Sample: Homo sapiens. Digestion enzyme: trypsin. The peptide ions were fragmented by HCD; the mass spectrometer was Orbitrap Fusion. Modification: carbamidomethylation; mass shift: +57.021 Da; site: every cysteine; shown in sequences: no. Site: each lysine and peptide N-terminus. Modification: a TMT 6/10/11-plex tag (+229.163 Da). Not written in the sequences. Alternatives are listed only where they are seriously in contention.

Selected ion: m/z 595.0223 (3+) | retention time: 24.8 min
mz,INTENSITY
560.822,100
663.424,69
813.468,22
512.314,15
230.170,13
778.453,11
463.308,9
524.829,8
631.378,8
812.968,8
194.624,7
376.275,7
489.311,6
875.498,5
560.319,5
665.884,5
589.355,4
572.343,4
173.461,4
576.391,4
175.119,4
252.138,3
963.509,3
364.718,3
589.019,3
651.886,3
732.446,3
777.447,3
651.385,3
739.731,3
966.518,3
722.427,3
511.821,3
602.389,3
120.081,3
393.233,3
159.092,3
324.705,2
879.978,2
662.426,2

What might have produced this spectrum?
YVRPFLN[Deamidated]SISK
Est. probability: 0.99
Other contenders: n/a

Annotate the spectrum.
560.82	b7(2+)
663.42	y4
230.17	whole tag
778.45	y5
463.31	y2
631.38	b3-17
376.28	y1
875.50	b5-17
589.36	precursor-18(3+) M+1
576.39	y3
364.72	b4-17(2+)
589.02	precursor-18(3+)
120.08	imm. F
393.23	b1
324.71	b3(2+)

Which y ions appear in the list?
y1, y2, y3, y4 and y5.

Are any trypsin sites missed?
The peptide contains none.

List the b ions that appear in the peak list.
b1, b3 and b7.

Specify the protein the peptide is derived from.
26S proteasome non-ATPase regulatory subunit 11 (PSMD11, O00231), residues 72 to 82.